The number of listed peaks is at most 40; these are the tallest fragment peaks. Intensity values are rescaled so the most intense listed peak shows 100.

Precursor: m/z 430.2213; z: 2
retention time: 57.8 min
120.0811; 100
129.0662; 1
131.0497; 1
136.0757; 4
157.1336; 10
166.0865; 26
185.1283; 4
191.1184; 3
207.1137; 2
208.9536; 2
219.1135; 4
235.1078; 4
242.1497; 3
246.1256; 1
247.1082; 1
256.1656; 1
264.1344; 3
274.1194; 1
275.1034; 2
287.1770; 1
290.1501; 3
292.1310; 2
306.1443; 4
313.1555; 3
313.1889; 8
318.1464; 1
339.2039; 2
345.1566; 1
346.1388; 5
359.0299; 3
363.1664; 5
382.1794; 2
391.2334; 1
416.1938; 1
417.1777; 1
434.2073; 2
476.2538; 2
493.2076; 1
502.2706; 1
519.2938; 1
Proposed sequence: ALQYAFF (very likely)
Mods: none
Calculated mass: 858.4276 Da
Bonds covered: 5 of 6
Peptide ends: one end was not made by the enzyme
Fragment annotation: 120.08 immonium F; 166.09 y1; 157.13 a2; 313.19 b3; 363.17 internal QYA; 235.11 internal YA; 136.08 immonium Y; 219.11 internal AF; 185.13 b2; 191.12 internal AF-CO; 313.16 y2; 242.15 internal LQ; 264.13 internal QY-CO; 292.13 internal QY; 476.25 b4; 207.11 internal YA-CO; 382.18 internal YAF

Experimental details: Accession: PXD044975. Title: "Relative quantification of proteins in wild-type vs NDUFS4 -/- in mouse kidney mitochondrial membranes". In terms of species, the sample is from Mus musculus. Experimental condition: material: kidney mitochondrial membranes; genotype: wild type; health: healthy; time: age 4-5 weeks. Digested with trypsin. Acquisition details: instrument Q Exactive HF, fragmentation HCD.